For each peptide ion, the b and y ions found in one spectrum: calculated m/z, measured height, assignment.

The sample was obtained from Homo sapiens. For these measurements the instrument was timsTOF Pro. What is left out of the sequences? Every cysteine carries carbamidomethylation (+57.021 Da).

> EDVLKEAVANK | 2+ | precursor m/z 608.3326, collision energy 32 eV
261.156	394 <y2>
332.193	376 <y3>
431.261	238 <y4>
502.298	385 <y5>
714.367	999 <b6>
785.404	493 <b7>
884.472	212 <b8>
955.509	99 <b9>

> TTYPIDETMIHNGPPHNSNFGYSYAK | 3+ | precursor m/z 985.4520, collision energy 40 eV
366.166	719 <b3>
468.245	738 <y4>
741.344	916 <y13++>
769.855	999 <y14++>
1003.457	821 <b18++>
1036.473	541 <y9>
1190.027	872 <y21++>
1287.575	535 <y11>
1295.095	662 <y23++>
1376.627	395 <y24++>

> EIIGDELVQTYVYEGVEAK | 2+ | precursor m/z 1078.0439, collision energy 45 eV
413.239	707 <b4>
446.261	184 <y4>
503.282	605 <y5>
528.266	584 <b5>
632.325	462 <y6>
657.309	482 <b6>
770.393	612 <b7>
795.388	999 <y7>
869.461	503 <b8>
894.457	442 <y8>
997.520	469 <b9>
1057.520	435 <y9>
1098.568	598 <b10>
1158.568	605 <y10>
1286.626	408 <y11>
1360.699	320 <b12>
1385.695	251 <y12>
1498.779	415 <y13>

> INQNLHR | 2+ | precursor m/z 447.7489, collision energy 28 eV
312.178	376 <y2>
425.262	783 <y3>
539.305	599 <y4>
667.363	863 <y5>
781.406	999 <y6>

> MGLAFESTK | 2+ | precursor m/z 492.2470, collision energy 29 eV
302.153	656 <b3>
335.193	373 <y3>
464.235	412 <y4>
611.304	368 <y5>
682.341	999 <y6>
795.425	373 <y7>
852.446	731 <y8>

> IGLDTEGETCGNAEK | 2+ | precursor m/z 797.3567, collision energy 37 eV
284.197	865 <b3>
399.224	477 <b4>
629.314	999 <b6>
779.335	529 <y7>
965.399	552 <y9>
1076.456	529 <b10>
1094.442	485 <y10>
1195.490	283 <y11>
1310.516	403 <y12>
1447.601	343 <b14>

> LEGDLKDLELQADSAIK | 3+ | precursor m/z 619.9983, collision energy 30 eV
331.234	289 <y3>
415.182	433 <b4>
418.266	377 <y4>
423.240	539 <y8++>
507.261	788 <b9++>
528.266	216 <b5>
533.293	527 <y5>
604.330	727 <y6>
656.361	411 <b6>
665.864	477 <y12++>
722.406	616 <y13++>
732.389	999 <y7>
771.388	500 <b7>
779.920	439 <y14++>
808.430	527 <y15++>
845.473	483 <y8>
856.441	627 <b16++>
872.952	416 <y16++>
884.472	422 <b8>
974.515	533 <y9>
1013.515	572 <b9>
1126.599	272 <b10>
1202.626	266 <y11>
1598.791	239 <b15>

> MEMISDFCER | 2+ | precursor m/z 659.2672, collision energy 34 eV
261.090	534 <b2>
392.131	821 <b3>
464.192	436 <y3>
611.261	700 <y4>
707.274	620 <b6>
726.288	740 <y5>
813.320	562 <y6>
926.404	465 <y7>
1057.444	999 <y8>

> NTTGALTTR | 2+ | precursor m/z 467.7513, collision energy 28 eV
216.098	999 <b2>
490.298	769 <y4>
561.336	833 <y5>
618.357	745 <y6>
719.405	611 <y7>
820.452	650 <y8>

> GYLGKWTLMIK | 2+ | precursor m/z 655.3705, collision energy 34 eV
334.176	580 <b3>
391.237	431 <y3>
705.372	740 <b6>
806.420	551 <b7>
919.504	517 <b8>
976.565	999 <y8>

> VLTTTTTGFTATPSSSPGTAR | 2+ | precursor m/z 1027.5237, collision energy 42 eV
501.278	805 <y5>
588.310	611 <y6>
617.350	629 <b6>
718.398	740 <b7>
762.374	629 <y8>
775.420	999 <b8>
859.427	796 <y9>
960.474	361 <y10>
1031.512	490 <y11>
1132.559	721 <y12>
1336.649	426 <y14>

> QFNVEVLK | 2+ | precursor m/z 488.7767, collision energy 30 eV
260.197	636 <y2>
276.134	681 <b2>
390.177	525 <b3>
488.308	921 <y4>
489.246	539 <b4>
587.376	311 <y5>
701.419	843 <y6>
848.488	999 <y7>

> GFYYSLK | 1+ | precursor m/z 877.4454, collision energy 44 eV
347.229	576 <y3>
368.160	490 <b3>
510.292	521 <y4>
531.224	484 <b4>
673.356	699 <y5>
731.340	999 <b6>
820.424	441 <y6>

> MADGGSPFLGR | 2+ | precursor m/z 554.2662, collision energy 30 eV
492.293	389 <y4>
589.346	490 <y5>
616.240	481 <b7>
676.378	222 <y6>
790.421	999 <y8>
905.448	620 <y9>
976.485	296 <y10>